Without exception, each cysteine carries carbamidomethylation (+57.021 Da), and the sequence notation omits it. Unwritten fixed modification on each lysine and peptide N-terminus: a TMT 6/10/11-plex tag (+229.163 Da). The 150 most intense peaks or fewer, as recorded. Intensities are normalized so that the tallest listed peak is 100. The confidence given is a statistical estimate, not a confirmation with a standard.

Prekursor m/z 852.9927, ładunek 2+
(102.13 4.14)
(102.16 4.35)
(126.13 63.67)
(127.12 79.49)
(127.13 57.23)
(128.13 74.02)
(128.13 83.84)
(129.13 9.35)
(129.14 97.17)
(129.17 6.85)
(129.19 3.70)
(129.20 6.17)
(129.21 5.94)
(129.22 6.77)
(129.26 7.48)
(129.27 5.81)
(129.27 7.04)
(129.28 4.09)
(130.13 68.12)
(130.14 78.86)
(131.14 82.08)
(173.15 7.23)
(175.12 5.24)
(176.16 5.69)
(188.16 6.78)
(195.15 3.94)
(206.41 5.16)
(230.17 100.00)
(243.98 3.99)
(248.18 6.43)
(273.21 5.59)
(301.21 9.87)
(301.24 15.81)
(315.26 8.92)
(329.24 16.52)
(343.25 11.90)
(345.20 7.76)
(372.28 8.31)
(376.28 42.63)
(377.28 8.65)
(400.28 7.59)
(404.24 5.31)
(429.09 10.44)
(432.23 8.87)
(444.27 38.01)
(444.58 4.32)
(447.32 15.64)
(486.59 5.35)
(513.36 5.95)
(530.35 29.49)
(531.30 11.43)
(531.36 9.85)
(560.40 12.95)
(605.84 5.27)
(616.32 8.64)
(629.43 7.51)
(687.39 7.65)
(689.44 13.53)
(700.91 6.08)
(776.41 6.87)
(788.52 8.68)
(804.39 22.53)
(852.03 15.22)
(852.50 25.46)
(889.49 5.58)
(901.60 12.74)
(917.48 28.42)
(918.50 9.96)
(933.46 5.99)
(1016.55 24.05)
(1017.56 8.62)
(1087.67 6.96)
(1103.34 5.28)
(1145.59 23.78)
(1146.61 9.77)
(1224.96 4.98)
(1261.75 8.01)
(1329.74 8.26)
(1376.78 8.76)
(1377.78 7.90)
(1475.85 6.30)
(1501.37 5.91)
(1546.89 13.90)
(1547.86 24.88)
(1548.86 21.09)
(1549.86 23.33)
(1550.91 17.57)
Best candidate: VDSSGEIVELAK
Conf.: very high, 99%
Elemental formula: C69[13C]8H131N15[15N]2O25
Monoisotopic mass: 1703.9711 Da
Matched intensity: 68%
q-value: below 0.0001
Protein's organism: Rattus norvegicus
Neutral mass: 1703.971 Da
Peak identities: 126.13 reporter; 127.12 reporter; 127.13 reporter; 128.13 reporter; 128.13 reporter; 129.13 reporter; 129.14 reporter; 130.13 reporter; 130.14 reporter; 131.14 reporter; 230.17 tag ion; 301.24 a1+; 329.24 b1+; 376.28 y1+; 377.28 y1+ isotope; 444.27 b2+; 447.32 y2+; 531.30 b3+; 560.40 y3+; 689.44 y4+; 776.41 a6+; 788.52 y5+; 804.39 b6+; 889.49 a7+; 901.60 y6+; 917.48 b7+; 1016.55 b8+; 1087.67 y8+; 1145.59 b9+

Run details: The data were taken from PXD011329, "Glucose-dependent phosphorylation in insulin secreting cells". This one is from Rattus norvegicus. The protease here was trypsin. Instrument = LTQ Orbitrap Elite.